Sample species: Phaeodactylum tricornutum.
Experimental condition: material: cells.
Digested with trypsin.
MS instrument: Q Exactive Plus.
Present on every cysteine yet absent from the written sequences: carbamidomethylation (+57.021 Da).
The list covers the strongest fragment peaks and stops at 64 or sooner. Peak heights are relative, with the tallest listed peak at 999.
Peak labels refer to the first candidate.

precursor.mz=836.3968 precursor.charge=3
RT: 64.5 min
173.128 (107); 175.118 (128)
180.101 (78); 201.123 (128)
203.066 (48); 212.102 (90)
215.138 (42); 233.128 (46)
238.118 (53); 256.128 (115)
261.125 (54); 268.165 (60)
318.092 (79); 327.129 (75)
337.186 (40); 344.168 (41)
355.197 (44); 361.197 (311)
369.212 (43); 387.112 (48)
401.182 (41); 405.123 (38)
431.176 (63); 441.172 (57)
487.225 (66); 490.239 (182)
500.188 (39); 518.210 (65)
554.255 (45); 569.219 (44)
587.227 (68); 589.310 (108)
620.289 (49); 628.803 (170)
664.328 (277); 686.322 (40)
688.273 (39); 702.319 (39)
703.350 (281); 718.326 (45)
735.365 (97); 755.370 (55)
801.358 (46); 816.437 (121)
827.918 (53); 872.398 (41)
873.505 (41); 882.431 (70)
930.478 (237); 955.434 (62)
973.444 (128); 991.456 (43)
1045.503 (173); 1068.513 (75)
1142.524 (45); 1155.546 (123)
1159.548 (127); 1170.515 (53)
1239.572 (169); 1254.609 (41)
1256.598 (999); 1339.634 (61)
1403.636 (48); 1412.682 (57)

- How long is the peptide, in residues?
  Length: 22 residues.

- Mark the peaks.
  - 175.118: y(1)
- 361.197: y(2)
- 490.239: y(3)
- 589.310: y(4)
- 703.350: y(5)
- 816.437: y(6)
- 930.478: y(7)
- 1045.503: y(8)
- 1159.548: y(9)
- 1256.598: y(10)
- 628.803: y(10)^2
- 1403.636: y(11)
- 702.319: y(11)^2
- 201.123: b(2)
- 431.176: b(4)
- 518.210: b(5)
- 718.326: b(7)
- 991.456: b(10)
- 344.168: y(2)-NH3
- 686.322: y(5)-NH3
- 1142.524: y(9)-NH3
- 1239.572: y(10)-NH3
- 620.289: y(10)-NH3^2
- 1339.634: y(11)-CH4SO
- 587.227: b(6)-H2O
- 801.358: b(8)-H2O
- 872.398: b(9)-H2O
- 973.444: b(10)-H2O
- 173.128: a(2)
- 203.066: int(SD)
- 212.102: int(PN)
- 215.138: int(LT)
- 261.125: int(LM[Oxidation])
- 318.092: int(SDD)
- 327.129: int(PND)
- 405.123: int(SDDS)
- 441.172: int(PNDN)
- 554.255: int(PNDNL)

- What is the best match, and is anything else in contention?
  LSDDSSLTATLM[Oxidation]PNDNLNVEWR (secure, 99%)

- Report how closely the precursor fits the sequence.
  The m/z should be 836.3955 in theory, so the error is +1.6 ppm.

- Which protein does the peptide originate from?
  Gfo/Idh/MocA-like oxidoreductase N-terminal domain-containing protein (PHATRDRAFT_49287, B7GA38), residues 212 to 233; the same sequence is also encoded elsewhere (other genes: 1).